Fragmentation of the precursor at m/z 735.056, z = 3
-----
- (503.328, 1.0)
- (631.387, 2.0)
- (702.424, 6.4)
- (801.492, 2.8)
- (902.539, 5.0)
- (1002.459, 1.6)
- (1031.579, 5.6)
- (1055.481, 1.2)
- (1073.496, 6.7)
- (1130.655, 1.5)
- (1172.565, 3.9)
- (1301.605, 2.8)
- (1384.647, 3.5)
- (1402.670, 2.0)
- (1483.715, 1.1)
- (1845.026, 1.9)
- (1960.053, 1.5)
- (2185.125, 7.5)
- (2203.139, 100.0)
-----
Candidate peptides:
  NEDLRSWTAVETVAQISKR, 99%
Modifications: none
Molecular formula: C94H155N29O32
Intensity explained: 94%
Backbone bonds with an ion: 10 of 18
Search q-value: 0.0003
Fragment matches: y4 503.328, y5 +Q 631.387, y6 +A 702.424, y7 +V 801.492, y8 +T 902.539, y9 +E 1031.579, y10 +V 1130.655, y16 1845.026, y17 +D 1960.053, b8 1002.459, b9 +A 1073.496, b10 +V 1172.565, b11 +E 1301.605, b9-H2O 1055.481, b12-H2O 1384.647, b13-H2O 1483.715, p 2203.139

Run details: Sample source (organism): Bos taurus. Protease treatment was omitted before the peptides were measured.